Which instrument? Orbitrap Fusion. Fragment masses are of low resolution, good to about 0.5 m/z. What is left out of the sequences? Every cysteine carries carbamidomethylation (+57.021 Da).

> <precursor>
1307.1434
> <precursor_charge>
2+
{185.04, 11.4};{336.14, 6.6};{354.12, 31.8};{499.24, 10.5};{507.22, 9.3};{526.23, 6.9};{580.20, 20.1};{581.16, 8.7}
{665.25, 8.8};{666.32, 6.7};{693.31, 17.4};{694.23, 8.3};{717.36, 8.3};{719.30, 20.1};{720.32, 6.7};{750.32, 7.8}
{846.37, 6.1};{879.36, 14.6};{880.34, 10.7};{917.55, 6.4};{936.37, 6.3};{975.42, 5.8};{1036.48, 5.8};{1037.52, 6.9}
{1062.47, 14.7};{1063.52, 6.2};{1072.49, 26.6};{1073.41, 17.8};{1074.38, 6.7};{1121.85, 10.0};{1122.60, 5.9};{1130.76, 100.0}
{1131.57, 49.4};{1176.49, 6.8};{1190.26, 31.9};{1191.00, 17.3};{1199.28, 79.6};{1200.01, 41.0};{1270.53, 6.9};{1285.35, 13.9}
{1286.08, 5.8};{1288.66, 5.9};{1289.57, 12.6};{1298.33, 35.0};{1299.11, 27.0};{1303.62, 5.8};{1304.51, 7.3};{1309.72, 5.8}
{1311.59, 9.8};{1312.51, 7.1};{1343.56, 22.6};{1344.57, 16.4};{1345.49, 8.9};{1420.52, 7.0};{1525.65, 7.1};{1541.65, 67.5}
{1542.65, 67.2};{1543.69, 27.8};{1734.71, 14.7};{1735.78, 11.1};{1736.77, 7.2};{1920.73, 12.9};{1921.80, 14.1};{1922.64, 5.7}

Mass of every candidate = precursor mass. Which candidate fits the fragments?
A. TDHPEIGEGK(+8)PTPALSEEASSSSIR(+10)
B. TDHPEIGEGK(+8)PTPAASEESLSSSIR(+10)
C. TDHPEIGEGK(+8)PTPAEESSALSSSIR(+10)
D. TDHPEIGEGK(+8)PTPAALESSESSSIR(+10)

Best fit: A

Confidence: 99%
Identified fragments: [(185.04, "y1 +R(+10)"), (717.36, "y7"), (846.37, "y8 +E"), (975.42, "y9 +E"), (1062.47, "y10 +S"), (1343.56, "y13 +PAL"), (1541.65, "y15 +PT"), (1734.71, "y17 +GK(+8)"), (1920.73, "y19 +GE"), (1130.76, "y22^2 +PEI"), (1199.28, "y23^2 +H"), (354.12, "b3 +TDH"), (580.20, "b5 +PE"), (693.31, "b6 +I"), (750.32, "b7 +G"), (879.36, "b8 +E"), (936.37, "b9 +G"), (1072.49, "b10 +K(+8)"), (1270.53, "b12 +PT"), (1190.26, "y23-H2O^2"), (336.14, "b3-H2O"), (1420.52, "b14-H2O"), (665.25, "a6"), (1298.33, "precursor-H2O^2"), (581.16, "b5 M+1"), (694.23, "b6 M+1"), (1063.52, "y10 M+1"), (1073.41, "b10 M+1"), (1344.57, "y13 M+1"), (1542.65, "y15 M+1"), (1735.78, "y17 M+1"), (1921.80, "y19 M+1")]